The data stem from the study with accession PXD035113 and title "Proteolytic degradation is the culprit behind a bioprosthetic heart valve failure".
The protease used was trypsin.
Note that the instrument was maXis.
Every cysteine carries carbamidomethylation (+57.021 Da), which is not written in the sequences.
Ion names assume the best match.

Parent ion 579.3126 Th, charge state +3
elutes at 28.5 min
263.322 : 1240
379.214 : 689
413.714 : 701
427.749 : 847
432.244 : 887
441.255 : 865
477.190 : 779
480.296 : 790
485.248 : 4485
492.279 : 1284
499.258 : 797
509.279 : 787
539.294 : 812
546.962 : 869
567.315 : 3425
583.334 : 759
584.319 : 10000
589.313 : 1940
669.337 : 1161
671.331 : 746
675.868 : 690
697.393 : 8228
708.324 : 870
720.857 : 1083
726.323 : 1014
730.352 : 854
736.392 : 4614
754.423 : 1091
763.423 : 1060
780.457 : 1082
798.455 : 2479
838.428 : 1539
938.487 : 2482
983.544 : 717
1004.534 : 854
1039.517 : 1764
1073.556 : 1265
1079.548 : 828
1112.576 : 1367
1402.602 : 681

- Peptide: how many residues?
  The peptide is 15 residues long.

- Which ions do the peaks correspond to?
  [(589.313, "y5"), (736.392, "y6"), (938.487, "y8"), (1039.517, "y9"), (675.868, "y12++"), (485.248, "b4"), (584.319, "b5"), (697.393, "b6"), (798.455, "b7"), (730.352, "b13-NH3++")]

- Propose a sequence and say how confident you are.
  NRDVVLTTTFVDDIK
Confidence: 99%

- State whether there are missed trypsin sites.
  The count is 1, after R2.

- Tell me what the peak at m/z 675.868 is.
  The peak at m/z 675.868 is the ion y12++, which here means the last 12 residues (VVLTTTFVDDIK), charge 2+.

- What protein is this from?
  Complement component C9 (C9, P02748), residues 310 to 324.

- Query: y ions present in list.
  y5, y6, y8, y9 and y12.